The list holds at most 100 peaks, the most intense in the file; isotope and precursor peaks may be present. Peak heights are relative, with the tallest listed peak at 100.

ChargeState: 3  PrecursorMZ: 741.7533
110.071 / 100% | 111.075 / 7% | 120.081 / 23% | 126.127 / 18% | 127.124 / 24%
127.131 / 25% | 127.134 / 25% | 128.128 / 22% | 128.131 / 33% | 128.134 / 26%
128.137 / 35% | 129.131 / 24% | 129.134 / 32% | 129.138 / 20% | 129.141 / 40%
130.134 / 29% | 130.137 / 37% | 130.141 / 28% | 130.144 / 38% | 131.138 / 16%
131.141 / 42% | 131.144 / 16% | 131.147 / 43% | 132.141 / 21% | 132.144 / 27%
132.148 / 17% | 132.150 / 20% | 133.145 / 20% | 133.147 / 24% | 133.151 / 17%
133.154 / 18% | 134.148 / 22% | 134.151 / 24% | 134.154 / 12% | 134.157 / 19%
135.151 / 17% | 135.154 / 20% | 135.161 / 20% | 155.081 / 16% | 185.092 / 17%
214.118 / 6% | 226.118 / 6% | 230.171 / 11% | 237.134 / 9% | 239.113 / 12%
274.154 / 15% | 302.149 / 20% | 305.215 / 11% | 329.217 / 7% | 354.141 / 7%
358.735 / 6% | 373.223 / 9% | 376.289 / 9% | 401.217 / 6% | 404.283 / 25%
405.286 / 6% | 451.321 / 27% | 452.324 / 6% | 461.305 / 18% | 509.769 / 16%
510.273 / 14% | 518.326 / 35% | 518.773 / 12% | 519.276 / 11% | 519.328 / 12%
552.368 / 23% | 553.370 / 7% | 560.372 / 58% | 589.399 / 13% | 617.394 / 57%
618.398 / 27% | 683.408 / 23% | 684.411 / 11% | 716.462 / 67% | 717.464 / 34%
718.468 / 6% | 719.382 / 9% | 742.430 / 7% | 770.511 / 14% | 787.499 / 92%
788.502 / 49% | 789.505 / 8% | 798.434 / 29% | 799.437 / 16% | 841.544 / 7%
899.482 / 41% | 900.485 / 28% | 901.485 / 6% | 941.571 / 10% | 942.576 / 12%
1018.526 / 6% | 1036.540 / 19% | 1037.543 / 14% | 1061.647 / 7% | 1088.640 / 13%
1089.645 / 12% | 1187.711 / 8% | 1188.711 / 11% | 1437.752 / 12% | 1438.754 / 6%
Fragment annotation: 451.321 [y1+], 552.368 [y2+], 683.408 [y3+], 798.434 [y4+], 899.482 [y5+], 1036.540 [y6+], 518.773 [y6++], 404.283 [b1+], 518.326 [b2+], 617.394 [b3+], 716.462 [b4+], 787.499 [b5+], 941.571 [b7+], 1088.640 [b8+], 1187.711 [b9+], 1018.526 [y6-H2O+], 509.769 [y6-H2O++], 376.289 [a1+], 589.399 [a3+], 155.081 [internal-PG], 214.118 [internal-NV], 226.118 [internal-APG], 237.134 [internal-VH], 239.113 [internal-HT], 302.149 [internal-PGF], 354.141 [internal-HTD], 401.217 [internal-PGFV], 110.071 [immonium H], 120.081 [immonium F], 305.215 [whole tag], 126.127 [reporter ion], 127.124 [reporter ion], 127.131 [reporter ion], 127.134 [reporter ion], 128.128 [reporter ion], 128.131 [reporter ion], 128.134 [reporter ion], 128.137 [reporter ion], 129.131 [reporter ion], 129.134 [reporter ion], 129.138 [reporter ion], 129.141 [reporter ion], 130.134 [reporter ion], 130.137 [reporter ion], 130.141 [reporter ion], 130.144 [reporter ion], 131.138 [reporter ion], 131.141 [reporter ion], 131.144 [reporter ion], 131.147 [reporter ion], 132.141 [reporter ion], 132.144 [reporter ion], 132.148 [reporter ion], 132.150 [reporter ion], 133.145 [reporter ion], 133.147 [reporter ion], 133.151 [reporter ion], 133.154 [reporter ion], 134.148 [reporter ion], 134.151 [reporter ion], 134.154 [reporter ion], 134.157 [reporter ion], 135.151 [reporter ion], 135.154 [reporter ion], 135.161 [reporter ion], 111.075 [immonium H isotope], 405.286 [b1+ isotope], 452.324 [y1+ isotope], 510.273 [y6-H2O++ isotope], 519.276 [y6++ isotope], 519.328 [b2+ isotope], 553.370 [y2+ isotope], 618.398 [b3+ isotope], 684.411 [y3+ isotope], 717.464 [b4+ isotope], 718.468 [b4+ 2nd isotope], 788.502 [b5+ isotope], 789.505 [b5+ 2nd isotope], 799.437 [y4+ isotope], 900.485 [y5+ isotope], 901.485 [y5+ 2nd isotope], 942.576 [b7+ isotope], 1037.543 [y6+ isotope], 1089.645 [b8+ isotope], 1188.711 [b9+ isotope]
ID: (tmtpro)-VNVVAPGFVHTDMTK(tmtpro)
Confidence in the match: firm, 99%
Chemical formula: C88[13C]14H165N21[15N]4O27S
Calculated monoisotopic mass: 2222.2379 Da
Error: +0.1 ppm
Matched intensity: 90%
Cleavages seen: 13 of 14
From protein: 3-oxoacyl-[acyl-carrier-protein] reductase (CBR4, Q8N4T8)
Protein positions: 173-187
Species: Homo sapiens
Neutral mass: 2222.238 Da
Residues whose order the peaks leave open: P6-G7

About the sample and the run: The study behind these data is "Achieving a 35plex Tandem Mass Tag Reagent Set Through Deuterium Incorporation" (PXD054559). Origin (species): Homo sapiens. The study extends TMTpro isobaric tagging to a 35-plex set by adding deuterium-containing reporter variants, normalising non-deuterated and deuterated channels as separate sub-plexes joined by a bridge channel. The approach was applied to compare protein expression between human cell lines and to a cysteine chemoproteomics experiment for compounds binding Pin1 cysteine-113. Recorded for this sample: material: cells. Proteolysis: trypsin. Note that fragmentation was by HCD.